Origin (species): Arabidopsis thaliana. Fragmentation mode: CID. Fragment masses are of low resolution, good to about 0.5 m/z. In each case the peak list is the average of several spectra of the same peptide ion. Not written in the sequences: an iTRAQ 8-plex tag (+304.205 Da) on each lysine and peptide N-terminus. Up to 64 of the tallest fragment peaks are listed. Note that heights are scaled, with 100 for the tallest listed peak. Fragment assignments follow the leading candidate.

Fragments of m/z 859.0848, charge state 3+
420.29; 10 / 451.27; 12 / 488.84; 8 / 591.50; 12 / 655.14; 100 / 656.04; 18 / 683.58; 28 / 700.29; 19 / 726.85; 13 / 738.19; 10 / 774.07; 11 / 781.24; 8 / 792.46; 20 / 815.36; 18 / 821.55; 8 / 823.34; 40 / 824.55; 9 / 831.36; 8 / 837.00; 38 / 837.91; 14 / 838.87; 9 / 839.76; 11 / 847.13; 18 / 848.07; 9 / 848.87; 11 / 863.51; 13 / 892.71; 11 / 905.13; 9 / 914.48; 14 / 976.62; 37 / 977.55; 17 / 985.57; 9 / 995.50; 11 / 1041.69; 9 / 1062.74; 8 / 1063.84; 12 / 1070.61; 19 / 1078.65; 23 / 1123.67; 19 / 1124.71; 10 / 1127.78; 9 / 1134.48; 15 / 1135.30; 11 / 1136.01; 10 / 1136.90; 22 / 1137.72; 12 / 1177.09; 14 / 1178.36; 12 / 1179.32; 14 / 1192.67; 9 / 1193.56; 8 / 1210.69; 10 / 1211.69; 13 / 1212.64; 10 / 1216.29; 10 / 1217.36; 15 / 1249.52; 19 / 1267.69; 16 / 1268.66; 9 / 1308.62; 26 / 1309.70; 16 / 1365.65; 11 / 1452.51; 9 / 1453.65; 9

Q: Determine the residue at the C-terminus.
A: That is arginine (R).

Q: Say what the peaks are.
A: 700.29: y5, 815.36: y6, 914.48: y7, 985.57: y8, 1211.69: y10, 1308.62: y11, 655.14: y11++, 1365.65: y12, 683.58: y12++, 726.85: y13++, 892.71: y16++, 1078.65: y20++, 420.29: b1, 792.46: b5, 863.51: b6, 976.62: b7, 488.84: b7++, 1123.67: b8, 1210.69: b9, 1267.69: b10, 977.55: b7 isotope, 1124.71: b8 isotope, 1212.64: y10 isotope, 1268.66: b10 isotope, 1309.70: y11 isotope

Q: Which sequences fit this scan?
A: DGSVEALFSGPPEAVDEMHQR
Assignment confidence: very high, 99%
Other possibilities: nothing close

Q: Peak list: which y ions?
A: y5, y6, y7, y8, y10, y11, y12, y13, y16 and y20.

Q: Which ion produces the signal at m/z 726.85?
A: Peak at m/z 726.85, assigned y13++: the last 13 residues (SGPPEAVDEMHQR), charge 2+.

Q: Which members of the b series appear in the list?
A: b1, b5, b6, b7, b8, b9 and b10.